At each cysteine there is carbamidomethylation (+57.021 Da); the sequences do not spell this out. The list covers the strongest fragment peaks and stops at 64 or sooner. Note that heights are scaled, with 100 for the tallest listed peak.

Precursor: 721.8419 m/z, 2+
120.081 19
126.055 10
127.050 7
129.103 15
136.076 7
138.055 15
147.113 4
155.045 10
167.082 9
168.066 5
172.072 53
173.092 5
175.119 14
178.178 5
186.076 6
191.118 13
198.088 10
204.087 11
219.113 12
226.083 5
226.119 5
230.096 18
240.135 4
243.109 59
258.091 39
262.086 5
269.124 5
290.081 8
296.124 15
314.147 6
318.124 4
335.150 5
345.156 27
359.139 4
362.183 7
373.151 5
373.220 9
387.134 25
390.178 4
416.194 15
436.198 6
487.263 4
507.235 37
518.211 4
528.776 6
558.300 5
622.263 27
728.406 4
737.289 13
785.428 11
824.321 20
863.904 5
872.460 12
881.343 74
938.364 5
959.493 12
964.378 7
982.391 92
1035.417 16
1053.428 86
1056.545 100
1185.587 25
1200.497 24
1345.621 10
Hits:
#1 PCEPSSGGLANPTR, probability 0.99
Theoretical neutral mass: 1441.6620 Da
Cleavages seen: 11 of 13
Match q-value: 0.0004
Precursor neutral mass: 1441.669 Da
Peptide ends: one end was not made by the enzyme
Stretches of unproven order: G8-L9, P12-T13
Assigned peaks: 175.119 y1, 230.096 a2, 258.091 b2, 359.139 a3, 373.220 y3, 387.134 b3, 487.263 y4, 528.776 y11^2, 558.300 y5, 728.406 y7, 785.428 y8, 872.460 y9, 959.493 y10, 1053.428 b11-17, 1056.545 y11, 1185.587 y12, 1345.621 y13

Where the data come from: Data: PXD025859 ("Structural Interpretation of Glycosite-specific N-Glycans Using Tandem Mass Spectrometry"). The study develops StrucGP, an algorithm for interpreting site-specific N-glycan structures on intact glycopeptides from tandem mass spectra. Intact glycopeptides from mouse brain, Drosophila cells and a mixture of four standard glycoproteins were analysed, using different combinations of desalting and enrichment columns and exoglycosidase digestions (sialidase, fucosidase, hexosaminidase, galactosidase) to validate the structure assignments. Sample conditions: organism: Mus musculus; material: brain; treatment: sialidase. Digestion protease: trypsin. The peptide ions were fragmented by HCD; the mass spectrometer was Orbitrap Fusion Lumos.